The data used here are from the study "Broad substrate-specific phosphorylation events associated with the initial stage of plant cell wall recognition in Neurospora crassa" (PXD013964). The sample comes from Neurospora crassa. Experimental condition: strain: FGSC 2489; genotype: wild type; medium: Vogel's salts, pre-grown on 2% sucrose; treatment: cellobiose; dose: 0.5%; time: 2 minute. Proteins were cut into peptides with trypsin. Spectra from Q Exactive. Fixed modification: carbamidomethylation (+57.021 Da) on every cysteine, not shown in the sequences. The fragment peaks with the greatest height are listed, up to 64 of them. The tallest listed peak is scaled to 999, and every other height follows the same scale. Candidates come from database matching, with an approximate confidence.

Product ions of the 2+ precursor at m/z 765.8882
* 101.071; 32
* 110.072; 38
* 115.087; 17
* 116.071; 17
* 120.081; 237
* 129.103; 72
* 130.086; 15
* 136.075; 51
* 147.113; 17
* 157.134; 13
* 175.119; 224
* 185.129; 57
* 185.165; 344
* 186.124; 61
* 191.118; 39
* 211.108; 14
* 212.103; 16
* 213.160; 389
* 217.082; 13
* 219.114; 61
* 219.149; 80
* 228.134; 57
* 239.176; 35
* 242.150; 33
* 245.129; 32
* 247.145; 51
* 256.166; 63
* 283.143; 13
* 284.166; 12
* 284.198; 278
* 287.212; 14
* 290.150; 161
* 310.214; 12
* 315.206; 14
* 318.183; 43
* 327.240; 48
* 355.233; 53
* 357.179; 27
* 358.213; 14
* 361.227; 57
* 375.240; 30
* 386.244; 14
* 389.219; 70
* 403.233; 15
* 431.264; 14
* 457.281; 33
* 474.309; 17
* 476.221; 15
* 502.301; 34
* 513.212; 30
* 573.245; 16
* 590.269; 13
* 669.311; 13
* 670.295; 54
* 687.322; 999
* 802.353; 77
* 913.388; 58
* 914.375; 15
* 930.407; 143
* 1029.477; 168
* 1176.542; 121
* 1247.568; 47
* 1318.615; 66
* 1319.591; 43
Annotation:
175.119 → y(1)
290.150 → y(2)
476.221 → y(3)
590.269 → y(4)
687.322 → y(5)
802.353 → y(6)
930.407 → y(7)
1029.477 → y(8)
1176.542 → y(9)
1247.568 → y(10)
1318.615 → y(11)
213.160 → b(2)
284.198 → b(3)
355.233 → b(4)
502.301 → b(5)
573.245 → y(4)-NH3
669.311 → y(5)-H2O
670.295 → y(5)-NH3
913.388 → y(7)-NH3
185.165 → a(2)
327.240 → a(4)
474.309 → a(5)
157.134 → int. LA-CO
185.129 → int. LA
191.118 → int. AF-CO
212.103 → int. PN
219.114 → int. AF
219.149 → int. FV-CO
228.134 → int. VQ
247.145 → int. FV
256.166 → int. LAA
318.183 → int. AFV
389.219 → int. AAFV
403.233 → int. LAAF
513.212 → int. DPNW
101.071 → imm(Q)
120.081 → imm(F)
Possible peptides:
* VLAAFVQDPNWDR (firm)
Modifications: none
Formula: C70H103N19O20
Calculated mass: 1529.7627 Da
Mass error: -0.5 ppm
Explained intensity: 85%
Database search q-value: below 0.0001
Protein match: Sorting nexin-3 (snx-3, Q7SH92)
Neutral mass: 1529.762 Da
Residues the ladder does not order: V1-L2